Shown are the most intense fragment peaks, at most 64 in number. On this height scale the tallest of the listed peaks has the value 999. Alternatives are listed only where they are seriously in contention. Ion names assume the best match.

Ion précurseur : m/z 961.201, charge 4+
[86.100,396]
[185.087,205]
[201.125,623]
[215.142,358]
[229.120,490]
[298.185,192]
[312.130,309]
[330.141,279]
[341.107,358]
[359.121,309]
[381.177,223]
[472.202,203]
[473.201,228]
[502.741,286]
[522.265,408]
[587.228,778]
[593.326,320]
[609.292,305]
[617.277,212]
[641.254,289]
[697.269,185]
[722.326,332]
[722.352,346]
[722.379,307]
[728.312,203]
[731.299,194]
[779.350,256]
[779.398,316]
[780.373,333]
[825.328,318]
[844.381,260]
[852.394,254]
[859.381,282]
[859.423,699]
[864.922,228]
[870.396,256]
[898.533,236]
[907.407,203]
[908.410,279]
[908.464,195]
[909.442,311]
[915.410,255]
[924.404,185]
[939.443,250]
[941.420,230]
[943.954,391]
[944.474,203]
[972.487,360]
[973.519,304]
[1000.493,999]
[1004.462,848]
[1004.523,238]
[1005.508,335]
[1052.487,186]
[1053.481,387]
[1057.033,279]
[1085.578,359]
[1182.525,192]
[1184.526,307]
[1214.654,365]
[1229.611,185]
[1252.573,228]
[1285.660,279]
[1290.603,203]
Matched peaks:
| m/z | ion |
|---|---|
| 722.352 | y_7 |
| 859.423 | y_8 |
| 972.487 | y_9 |
| 1085.578 | y_10 |
| 1285.660 | y_12 |
| 864.922 | y_16^2 |
| 943.954 | y_18^2 |
| 1000.493 | y_19^2 |
| 1057.033 | y_20^2 |
| 229.120 | b_2 |
| 472.202 | b_4 |
| 587.228 | b_5 |
| 870.396 | b_8 |
| 201.125 | a_2 |
| 312.130 | internal NSQ-H2O |
| 330.141 | internal NSQ |
| 359.121 | internal END |
Hits:
#1 DLENDPSVNSQAQETTIIASNAEEAEILHSAC[Carbamidomethyl]GLSK: 0.90
Calculated mass: 3840.7960 Da; Bonds covered: 13 of 35; Protein's organism: Homo sapiens; Order not fixed by the main ion series: D1-L2, E3-N4, P6-V8, N9-T16, A19-S20, N21-E24, A25-E26, S30-K36

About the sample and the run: Sample species: Homo sapiens. Cleavage enzyme: trypsin. The data come from TripleTOF 5600.